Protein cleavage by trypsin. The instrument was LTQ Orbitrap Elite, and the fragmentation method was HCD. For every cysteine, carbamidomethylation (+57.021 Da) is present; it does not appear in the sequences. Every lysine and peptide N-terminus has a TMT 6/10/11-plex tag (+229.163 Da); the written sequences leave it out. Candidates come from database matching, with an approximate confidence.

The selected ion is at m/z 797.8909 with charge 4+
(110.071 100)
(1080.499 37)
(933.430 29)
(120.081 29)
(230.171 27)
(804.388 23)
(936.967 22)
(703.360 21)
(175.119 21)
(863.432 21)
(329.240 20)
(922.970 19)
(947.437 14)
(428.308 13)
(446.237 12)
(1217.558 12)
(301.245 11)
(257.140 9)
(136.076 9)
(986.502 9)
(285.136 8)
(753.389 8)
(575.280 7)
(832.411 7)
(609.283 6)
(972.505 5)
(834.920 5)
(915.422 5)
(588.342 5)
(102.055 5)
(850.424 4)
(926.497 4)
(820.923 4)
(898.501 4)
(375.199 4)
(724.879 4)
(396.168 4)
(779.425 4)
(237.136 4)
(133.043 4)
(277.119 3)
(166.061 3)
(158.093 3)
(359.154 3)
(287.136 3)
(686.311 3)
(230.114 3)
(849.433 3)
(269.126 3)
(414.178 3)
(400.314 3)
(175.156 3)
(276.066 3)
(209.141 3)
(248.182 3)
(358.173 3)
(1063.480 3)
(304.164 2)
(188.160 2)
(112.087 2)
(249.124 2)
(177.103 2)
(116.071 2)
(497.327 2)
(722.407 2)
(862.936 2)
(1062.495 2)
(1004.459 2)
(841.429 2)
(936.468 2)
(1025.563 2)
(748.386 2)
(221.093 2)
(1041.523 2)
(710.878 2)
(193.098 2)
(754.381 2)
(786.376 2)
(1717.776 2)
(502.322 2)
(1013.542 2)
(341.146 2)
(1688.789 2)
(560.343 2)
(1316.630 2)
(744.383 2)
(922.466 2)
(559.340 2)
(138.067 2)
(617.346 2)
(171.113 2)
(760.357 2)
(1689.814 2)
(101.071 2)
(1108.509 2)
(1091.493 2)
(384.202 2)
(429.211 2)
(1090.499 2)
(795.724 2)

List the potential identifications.
VVCDEN[Deamidated]GSKGYGFVHFETQEAAER, 99%

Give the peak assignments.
[(101.07, "imm(Q)"), (102.06, "imm(E)"), (110.07, "imm(H)"), (112.09, "imm(R-NH3)"), (120.08, "imm(F)"), (133.04, "imm(C(cam))"), (136.08, "imm(Y)"), (158.09, "y1-NH3"), (175.12, "y1"), (193.10, "int(GY-CO)"), (209.14, "int(VH-CO)"), (221.09, "int(GY)"), (230.11, "int(TQ)"), (230.17, "intact tag"), (237.14, "int(VH)"), (249.12, "int(FE-CO)"), (257.14, "int(HF-CO)"), (276.07, "int(CD)"), (277.12, "int(FE)"), (285.14, "int(HF)"), (287.14, "y2-NH3"), (301.25, "a1"), (304.16, "y2"), (329.24, "b1"), (341.15, "int(ETQ-H2O)"), (358.17, "y3-NH3"), (359.15, "int(ETQ)"), (375.20, "y3"), (384.20, "int(FVH)"), (396.17, "int(HFE-H2O)"), (400.31, "a2"), (414.18, "int(HFE)"), (428.31, "b2"), (429.21, "y4-NH3"), (446.24, "y4"), (502.32, "int(GSK)"), (559.34, "int(GSKG)"), (560.34, "a3"), (575.28, "y5"), (588.34, "b3"), (609.28, "y10++"), (617.35, "int(N[Deamidated]GSK)"), (686.31, "y6-NH3"), (703.36, "b4"), (724.88, "b9++"), (744.38, "b10-H2O++"), (753.39, "b10++"), (795.72, "b17+++"), (804.39, "y7"), (832.41, "b5"), (834.92, "b11++"), (863.43, "b12++"), (915.42, "y8-H2O"), (933.43, "y8"), (936.97, "b13++"), (947.44, "b6"), (986.50, "b14++"), (1004.46, "b7"), (1062.50, "y9-H2O"), (1063.48, "y9-NH3"), (1080.50, "y9"), (1091.49, "b8"), (1217.56, "y10"), (1316.63, "y11")]

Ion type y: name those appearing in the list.
y1, y2, y3, y4, y5, y7, y8, y9, y10 and y11.

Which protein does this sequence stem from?
Polyadenylate-binding protein 1 (Pabpc1, P29341), residues 130 to 153.

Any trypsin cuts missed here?
Missed cleavages: 1; C-terminal to K9.